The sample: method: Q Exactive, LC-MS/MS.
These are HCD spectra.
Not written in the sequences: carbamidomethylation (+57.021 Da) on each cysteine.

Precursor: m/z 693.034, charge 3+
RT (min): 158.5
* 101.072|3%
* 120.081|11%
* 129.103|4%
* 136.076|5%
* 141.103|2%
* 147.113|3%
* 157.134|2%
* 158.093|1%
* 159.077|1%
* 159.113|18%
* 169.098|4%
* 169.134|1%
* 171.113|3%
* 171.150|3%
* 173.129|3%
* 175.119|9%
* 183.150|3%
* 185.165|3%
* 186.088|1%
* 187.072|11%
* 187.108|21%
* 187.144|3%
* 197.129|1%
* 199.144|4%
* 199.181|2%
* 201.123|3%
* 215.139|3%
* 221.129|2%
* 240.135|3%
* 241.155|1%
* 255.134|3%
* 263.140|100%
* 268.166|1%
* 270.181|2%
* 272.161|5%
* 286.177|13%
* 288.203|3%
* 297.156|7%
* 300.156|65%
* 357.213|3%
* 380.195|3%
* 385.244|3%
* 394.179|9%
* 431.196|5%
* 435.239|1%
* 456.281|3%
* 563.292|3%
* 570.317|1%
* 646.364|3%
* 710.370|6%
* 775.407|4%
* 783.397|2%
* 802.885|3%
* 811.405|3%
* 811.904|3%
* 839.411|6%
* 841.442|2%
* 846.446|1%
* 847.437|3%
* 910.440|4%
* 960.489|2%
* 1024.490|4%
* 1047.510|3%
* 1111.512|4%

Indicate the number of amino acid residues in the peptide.
Number of residues: 19.

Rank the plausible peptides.
SVVVAPAQTLSNAEFQM(+15.99)LR
Confidence: confident

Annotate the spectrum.
y1 = 175.119, y2 = 288.203, y3 = 435.239, y5 = 710.370, y6 = 839.411, y7 = 910.440, y8 = 1024.490, y9 = 1111.512, y14^2 = 811.405, b2 = 187.108, b3 = 286.177, b4 = 385.244, b5 = 456.281, y1-NH3 = 158.093, y5-CH4SO = 646.364, y6-CH4SO = 775.407, y7-CH4SO = 846.446, y8-CH4SO = 960.489, y14-NH3^2 = 802.885, b2-H2O = 169.098, b3-H2O = 268.166, a2 = 159.113, int. APA = 240.135, int. VVA = 270.181, int. PAQ = 297.156, immonium Q = 101.072, immonium F = 120.081, y14^2+i = 811.904

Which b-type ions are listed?
b2, b3, b4 and b5.

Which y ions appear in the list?
y1, y2, y3, y5, y6, y7, y8, y9 and y14.

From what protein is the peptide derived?
Carbamoyl-phosphate synthase [ammonia], mitochondrial (CPS1, P31327), residues 663 to 681.

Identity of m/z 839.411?
m/z: 839.411 | Ion: y6 | Description: the last 6 residues (EFQMLR), charge 1+